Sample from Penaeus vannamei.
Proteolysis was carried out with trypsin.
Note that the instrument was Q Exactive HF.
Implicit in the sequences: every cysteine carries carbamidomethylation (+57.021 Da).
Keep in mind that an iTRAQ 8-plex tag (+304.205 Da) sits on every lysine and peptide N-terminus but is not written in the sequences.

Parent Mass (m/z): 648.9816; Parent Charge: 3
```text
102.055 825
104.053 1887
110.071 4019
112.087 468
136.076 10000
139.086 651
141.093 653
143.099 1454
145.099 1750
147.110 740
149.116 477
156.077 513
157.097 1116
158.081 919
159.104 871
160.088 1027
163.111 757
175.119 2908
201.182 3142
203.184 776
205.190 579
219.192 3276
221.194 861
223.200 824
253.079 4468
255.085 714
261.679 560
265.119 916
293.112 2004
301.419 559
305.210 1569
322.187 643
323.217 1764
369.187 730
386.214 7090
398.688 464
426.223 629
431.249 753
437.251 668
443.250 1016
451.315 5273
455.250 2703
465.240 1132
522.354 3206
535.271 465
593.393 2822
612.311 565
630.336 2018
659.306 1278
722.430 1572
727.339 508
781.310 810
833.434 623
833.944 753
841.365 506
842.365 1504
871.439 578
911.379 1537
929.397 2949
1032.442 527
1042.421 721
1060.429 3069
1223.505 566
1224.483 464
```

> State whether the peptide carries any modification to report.
No modification to report.

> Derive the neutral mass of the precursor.
1943.923 Da, calculated as (m/z − 1.00728) × 3.

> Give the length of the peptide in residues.
Residues: 11.

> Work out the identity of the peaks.
451.315	y1+
522.354	y2+
261.679	y2++
593.393	y3+
722.430	y4+
443.250	y5++
465.240	b1+
612.311	b2+
727.339	b3+
842.365	b4+
929.397	b5+
1060.429	b6+
1223.505	b7+
911.379	b5-H2O+
1042.421	b6-H2O+
437.251	a1+
1032.442	a6+
102.055	E immonium
104.053	M immonium
136.076	Y immonium
305.210	whole tag

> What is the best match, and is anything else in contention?
CFDDSMYEAAK [almost certain]

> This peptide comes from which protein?
Clathrin heavy chain (A0A1B1LJC9), residues 1212 to 1222; the same sequence is also encoded elsewhere (other genes: 1).

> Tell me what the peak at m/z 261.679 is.
It is y2++ at m/z 261.679: the last 2 residues (AK), charge 2+.

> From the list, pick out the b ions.
b1, b2, b3, b4, b5, b6 and b7.